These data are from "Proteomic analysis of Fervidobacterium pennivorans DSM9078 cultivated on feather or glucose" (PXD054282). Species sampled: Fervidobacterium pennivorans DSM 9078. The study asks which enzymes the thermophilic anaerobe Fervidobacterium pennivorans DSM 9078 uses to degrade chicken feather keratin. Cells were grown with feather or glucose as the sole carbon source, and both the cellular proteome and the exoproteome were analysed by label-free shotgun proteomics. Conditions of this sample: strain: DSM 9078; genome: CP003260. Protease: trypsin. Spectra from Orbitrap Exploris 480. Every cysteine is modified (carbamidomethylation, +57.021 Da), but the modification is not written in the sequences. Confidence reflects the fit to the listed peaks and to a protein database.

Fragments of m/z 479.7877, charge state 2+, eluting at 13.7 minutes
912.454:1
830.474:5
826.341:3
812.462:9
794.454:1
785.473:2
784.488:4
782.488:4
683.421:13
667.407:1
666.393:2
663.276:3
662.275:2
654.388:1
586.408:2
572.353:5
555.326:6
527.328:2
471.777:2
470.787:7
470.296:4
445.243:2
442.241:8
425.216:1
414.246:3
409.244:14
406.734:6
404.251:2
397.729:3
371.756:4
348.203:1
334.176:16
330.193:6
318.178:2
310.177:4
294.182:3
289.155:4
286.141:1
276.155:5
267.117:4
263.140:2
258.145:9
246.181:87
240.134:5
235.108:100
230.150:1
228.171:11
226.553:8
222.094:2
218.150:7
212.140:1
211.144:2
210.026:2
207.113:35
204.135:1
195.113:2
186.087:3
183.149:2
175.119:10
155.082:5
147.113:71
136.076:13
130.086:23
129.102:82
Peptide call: RGVEIKEK (95%)
Mods: none
Formula: C41H75N13O13
Calculated monoisotopic mass: 957.5607 Da
Cleavages seen: 4 of 7
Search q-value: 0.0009
Neutral mass: 957.561 Da
Residues the ladder does not order: R1-E4
Labelled peaks:
912.454:1 "unknown"
830.474:5 "unknown"
826.341:3 "unknown"
812.462:9 "b7"
794.454:1 "b7-H2O"
785.473:2 "unknown"
784.488:4 "unknown"
782.488:4 "unknown"
683.421:13 "b6"
667.407:1 "unknown"
666.393:2 "b6-NH3"
663.276:3 "unknown"
662.275:2 "unknown"
654.388:1 "unknown"
586.408:2 "unknown"
572.353:5 "unknown"
555.326:6 "b5"
527.328:2 "a5"
471.777:2 "unknown"
470.787:7 "precursor-H2O 2+"
470.296:4 "internal VEIK"
445.243:2 "unknown"
442.241:8 "b4"
425.216:1 "b4-NH3"
414.246:3 "a4"
409.244:14 "unknown"
406.734:6 "b7 2+"
404.251:2 "y3"
397.729:3 "b7-H2O 2+"
371.756:4 "unknown"
348.203:1 "unknown"
334.176:16 "unknown"
330.193:6 "unknown"
318.178:2 "unknown"
310.177:4 "unknown"
294.182:3 "unknown"
289.155:4 "unknown"
286.141:1 "internal GVE"
276.155:5 "y2"
267.117:4 "unknown"
263.140:2 "unknown"
258.145:9 "y2-H2O"
246.181:87 "unknown"
240.134:5 "unknown"
235.108:100 "unknown"
230.150:1 "unknown"
228.171:11 "unknown"
226.553:8 "unknown"
222.094:2 "unknown"
218.150:7 "unknown"
212.140:1 "unknown"
211.144:2 "unknown"
210.026:2 "unknown"
207.113:35 "unknown"
204.135:1 "unknown"
195.113:2 "unknown"
186.087:3 "unknown"
183.149:2 "unknown"
175.119:10 "unknown"
155.082:5 "unknown"
147.113:71 "y1"
136.076:13 "unknown"
130.086:23 "y1-NH3"
129.102:82 "y1-H2O"